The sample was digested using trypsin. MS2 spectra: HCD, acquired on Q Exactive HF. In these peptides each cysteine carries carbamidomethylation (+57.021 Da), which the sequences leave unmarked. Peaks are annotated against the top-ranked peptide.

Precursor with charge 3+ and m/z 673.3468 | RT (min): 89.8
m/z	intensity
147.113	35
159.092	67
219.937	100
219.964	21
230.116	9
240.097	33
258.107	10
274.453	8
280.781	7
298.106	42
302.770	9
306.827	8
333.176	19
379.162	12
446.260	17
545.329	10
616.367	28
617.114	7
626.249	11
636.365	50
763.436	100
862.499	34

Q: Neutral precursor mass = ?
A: Take the m/z, subtract 1.00728, multiply what remains by 3, and you get 2017.019 Da.

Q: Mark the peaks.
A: y1 = 147.113 | imm W = 159.092 | a2 = 230.116 | b2-H2O = 240.097 | b2 = 258.107 | y3 = 333.176 | y4 = 446.260 | y5 = 545.329 | y6 = 616.367 | b5-H2O = 626.249 | y7 = 763.436 | y8 = 862.499

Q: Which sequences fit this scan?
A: EQEQEVLNWVFAVIGEK, confident, 99%

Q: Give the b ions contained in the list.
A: b2.

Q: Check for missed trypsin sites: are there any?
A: None were missed.

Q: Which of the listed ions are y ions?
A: y1, y3, y4, y5, y6, y7 and y8.